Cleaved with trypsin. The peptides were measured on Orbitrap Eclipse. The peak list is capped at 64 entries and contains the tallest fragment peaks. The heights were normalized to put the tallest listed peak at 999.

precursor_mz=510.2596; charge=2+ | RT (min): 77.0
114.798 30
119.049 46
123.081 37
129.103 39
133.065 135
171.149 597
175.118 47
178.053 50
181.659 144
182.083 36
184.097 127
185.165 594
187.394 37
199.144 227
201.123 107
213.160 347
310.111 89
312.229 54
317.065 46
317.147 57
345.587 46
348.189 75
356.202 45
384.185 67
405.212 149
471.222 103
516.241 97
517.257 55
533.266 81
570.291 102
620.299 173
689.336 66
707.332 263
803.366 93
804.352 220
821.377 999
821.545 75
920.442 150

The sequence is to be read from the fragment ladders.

Precursor m/z 510.2596 at 2+ works out to 1018.505 Da neutral mass.

The y series is read from the C-terminus and starts from water plus a proton (19.018):
y? 348.189: +329.171 = a gap, left open
y? 405.212: +57.023 = G
y? 533.266: +128.054 = Q
y? 620.299: +87.033 = S
y? 707.332: +87.033 = S
y? 821.377: +114.045 = N
y? 920.442: +99.065 = V
From the final y ion to the full peptide (MH+): 99.07 = V

That gives VVNSSQG[329.171]; these steps do not settle the rest.

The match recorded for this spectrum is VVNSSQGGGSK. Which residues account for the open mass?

329.171 = GGSK (calculated 329.170)
Calculated mass 1018.504 Da; observed 1018.505 Da.

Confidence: very strong
Fragment matches: 129.103 = y1-H2O; 171.149 = a2; 199.144 = b2; 348.189 = y4; 405.212 = y5; 516.241 = y6-NH3; 533.266 = y6; 620.299 = y7; 707.332 = y8; 803.366 = y9-H2O; 804.352 = y9-NH3; 821.377 = y9; 920.442 = y10